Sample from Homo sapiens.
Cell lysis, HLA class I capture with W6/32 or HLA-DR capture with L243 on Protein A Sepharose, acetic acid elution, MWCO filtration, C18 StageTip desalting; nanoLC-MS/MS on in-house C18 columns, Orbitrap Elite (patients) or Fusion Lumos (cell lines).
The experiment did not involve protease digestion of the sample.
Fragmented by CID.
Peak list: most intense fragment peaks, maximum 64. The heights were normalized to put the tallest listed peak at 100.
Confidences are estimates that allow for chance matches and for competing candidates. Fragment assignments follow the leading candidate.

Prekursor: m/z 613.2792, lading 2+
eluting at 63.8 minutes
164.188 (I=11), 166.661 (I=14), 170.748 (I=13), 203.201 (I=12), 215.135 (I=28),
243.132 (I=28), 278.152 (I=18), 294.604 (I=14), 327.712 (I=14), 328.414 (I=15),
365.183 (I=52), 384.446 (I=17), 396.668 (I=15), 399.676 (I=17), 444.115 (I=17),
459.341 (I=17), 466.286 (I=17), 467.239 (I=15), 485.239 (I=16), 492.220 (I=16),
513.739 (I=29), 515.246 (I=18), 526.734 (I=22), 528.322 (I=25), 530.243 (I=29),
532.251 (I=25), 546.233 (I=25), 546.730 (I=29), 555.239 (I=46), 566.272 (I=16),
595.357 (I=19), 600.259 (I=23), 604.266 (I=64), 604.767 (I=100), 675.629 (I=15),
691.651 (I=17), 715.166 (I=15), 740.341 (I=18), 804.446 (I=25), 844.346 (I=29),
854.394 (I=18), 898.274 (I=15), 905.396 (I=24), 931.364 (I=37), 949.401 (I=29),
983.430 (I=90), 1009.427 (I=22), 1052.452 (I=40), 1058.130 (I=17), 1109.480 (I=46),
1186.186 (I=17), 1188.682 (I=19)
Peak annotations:
278.152 → y2
365.183 → y3
740.341 → y6
854.394 → y7
983.430 → y8
492.220 → y8^2
243.132 → b2
600.259 → b5
844.346 → b7-NH3
931.364 → b8-NH3
530.243 → b9-NH3^2
215.135 → a2
604.266 → prec-H2O^2
604.767 → prec-NH3^2
Top hit: IEENNNFSKM - 70%; or LEENNNFSKM - 30%
Mass alone cannot separate the I and L versions.